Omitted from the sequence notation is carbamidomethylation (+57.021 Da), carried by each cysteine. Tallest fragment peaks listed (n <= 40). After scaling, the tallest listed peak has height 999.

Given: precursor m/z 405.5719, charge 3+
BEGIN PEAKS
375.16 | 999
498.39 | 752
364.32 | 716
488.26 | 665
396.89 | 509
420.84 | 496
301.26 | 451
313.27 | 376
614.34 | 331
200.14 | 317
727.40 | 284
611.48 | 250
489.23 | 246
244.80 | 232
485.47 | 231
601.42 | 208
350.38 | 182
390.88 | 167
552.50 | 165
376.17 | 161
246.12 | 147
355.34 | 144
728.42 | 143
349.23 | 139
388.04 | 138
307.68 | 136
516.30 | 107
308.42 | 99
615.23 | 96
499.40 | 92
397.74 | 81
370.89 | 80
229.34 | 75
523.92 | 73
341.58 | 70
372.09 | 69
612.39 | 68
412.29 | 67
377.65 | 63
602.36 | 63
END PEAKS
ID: SRGALELLEAR, probability 0.99
Molecular formula: C51H91N17O17
Error: +13.1 ppm
Explained intensity: 59%
Order not shown by the fragments: S1-E6, A10-R11
Peak annotations: {"244.80": "y4 2+", "246.12": "y2", "301.26": "y5 2+ or b3", "307.68": "b6 2+", "355.34": "b7-H2O 2+", "364.32": "b7 2+", "375.16": "y3", "376.17": "y3 iso1", "420.84": "b8 2+", "485.47": "b9 2+", "488.26": "y4", "489.23": "y4 iso1", "601.42": "y5", "602.36": "y5 iso1", "614.34": "b6", "615.23": "b6 iso1", "727.40": "b7", "728.42": "b7 iso1"}

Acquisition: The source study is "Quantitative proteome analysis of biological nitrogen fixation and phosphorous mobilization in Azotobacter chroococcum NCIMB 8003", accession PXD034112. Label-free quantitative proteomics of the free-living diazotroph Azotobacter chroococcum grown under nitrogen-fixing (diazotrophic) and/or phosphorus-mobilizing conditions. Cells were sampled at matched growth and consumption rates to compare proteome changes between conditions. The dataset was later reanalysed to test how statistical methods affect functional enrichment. Cells washed in phosphate buffer, sonicated, proteins precipitated with 2D Clean-Up kit, resuspended in urea buffer; label-free LC-MS/MS on Orbitrap Fusion. Experimental condition: organism: Azotobacter chroococcum; strain: NCIMB 8003; material: cells. Proteins were subjected to digestion with trypsin. Run on Orbitrap Fusion, fragmented with CID. MS2 resolution: low (0.5 m/z tolerance).